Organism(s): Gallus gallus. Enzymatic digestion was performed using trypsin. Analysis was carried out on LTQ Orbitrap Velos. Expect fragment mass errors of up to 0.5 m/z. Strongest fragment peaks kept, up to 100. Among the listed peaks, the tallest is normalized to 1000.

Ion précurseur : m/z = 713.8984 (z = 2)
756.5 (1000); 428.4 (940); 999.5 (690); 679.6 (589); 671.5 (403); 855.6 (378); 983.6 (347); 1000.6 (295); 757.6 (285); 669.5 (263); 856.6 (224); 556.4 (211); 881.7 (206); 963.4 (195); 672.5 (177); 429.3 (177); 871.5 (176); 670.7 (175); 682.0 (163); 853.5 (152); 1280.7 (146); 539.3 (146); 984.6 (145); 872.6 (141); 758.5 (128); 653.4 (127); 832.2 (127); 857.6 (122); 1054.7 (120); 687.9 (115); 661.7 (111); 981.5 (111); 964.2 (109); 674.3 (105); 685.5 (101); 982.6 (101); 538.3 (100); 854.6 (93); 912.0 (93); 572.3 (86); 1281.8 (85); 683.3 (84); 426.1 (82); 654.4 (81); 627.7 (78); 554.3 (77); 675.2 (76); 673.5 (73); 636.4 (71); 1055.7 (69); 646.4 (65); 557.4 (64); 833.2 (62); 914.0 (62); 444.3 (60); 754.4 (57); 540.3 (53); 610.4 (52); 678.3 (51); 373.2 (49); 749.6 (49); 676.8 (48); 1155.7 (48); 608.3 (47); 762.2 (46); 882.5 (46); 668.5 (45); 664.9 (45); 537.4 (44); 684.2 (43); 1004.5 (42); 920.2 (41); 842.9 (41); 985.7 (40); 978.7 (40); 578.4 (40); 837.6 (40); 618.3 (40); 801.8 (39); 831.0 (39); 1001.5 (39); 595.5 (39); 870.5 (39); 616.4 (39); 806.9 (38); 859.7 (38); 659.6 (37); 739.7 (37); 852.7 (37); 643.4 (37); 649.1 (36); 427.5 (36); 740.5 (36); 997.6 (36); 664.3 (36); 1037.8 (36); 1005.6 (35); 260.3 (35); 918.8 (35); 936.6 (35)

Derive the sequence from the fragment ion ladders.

Given a precursor m/z of 713.8984 and a charge of 2+, the neutral mass equals 1425.782 Da.

Here is the y series, read from the C-terminus and starting from water plus a proton (19.018):
y2 260.3: +241.3 = a gap that could be K/Q + L/I
y4 428.4: +168.1 = a gap that could be A + P
y5 556.4: +128.0 = K/Q
y6 669.5: +113.1 = L/I
y7 756.5: +87.0 = S
y8 855.6: +99.1 = V
y9 983.6: +128.0 = K/Q
y10 1054.7: +71.1 = A
y11 1155.7: +101.0 = T
Mass difference, last y ion to MH+: 271.1 = a gap that could be D + R

Series: b; read from: N-terminus; start: a proton (1.007):
b 373.2: +372.2 = maybe W + W
b 444.3: +71.1 = A
b 572.3: +128.0 = K/Q
b 671.5: +99.2 = V
b 758.5: +87.0 = S
b 871.5: +113.0 = L/I
b 999.5: +128.0 = K/Q
b 1280.7: +281.2 = residues not identified by this step
End of the b ladder to MH+ - H2O: 128.1 = K/Q

Across the two ladders, b 1280.7 to the complement of y 260.3: 113.2 = L/I

Sequence with mass gaps: <gap 271.1>TA(K/Q)VSL(K/Q)<gap 168.1>L(K/Q). I and L are not distinguished.

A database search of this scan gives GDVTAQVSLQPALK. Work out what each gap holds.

The gap of 271.1 is GDV, calculated 271.117.
The gap of 168.1 is PA, calculated 168.090.
Peptide mass: 1425.783 Da (calculated).

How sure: 0.99
Fragment annotation: 260.3 = y2+ | 373.2 = b4+ | 428.4 = y4+ | 429.3 = y4+ isotope | 444.3 = b5+ | 538.3 = y5-H2O+ | 554.3 = b6-H2O+ | 556.4 = y5+ | 557.4 = y5+ isotope | 572.3 = b6+ | 578.4 = y11++ | 653.4 = b7-H2O+ | 669.5 = y6+ | 671.5 = b7+ | 672.5 = b7+ isotope | 685.5 = y13++ | 756.5 = y7+ | 757.6 = y7+ isotope | 758.5 = b8+ | 837.6 = y8-H2O+ | 853.5 = b9-H2O+ | 854.6 = b9-H2O+ isotope | 855.6 = y8+ | 856.6 = y8+ isotope | 871.5 = b9+ | 981.5 = b10-H2O+ | 983.6 = y9+ | 984.6 = y9+ isotope | 999.5 = b10+ | 1000.6 = b10+ isotope | 1054.7 = y10+ | 1055.7 = y10+ isotope | 1155.7 = y11+ | 1280.7 = b13+ | 1281.8 = b13+ isotope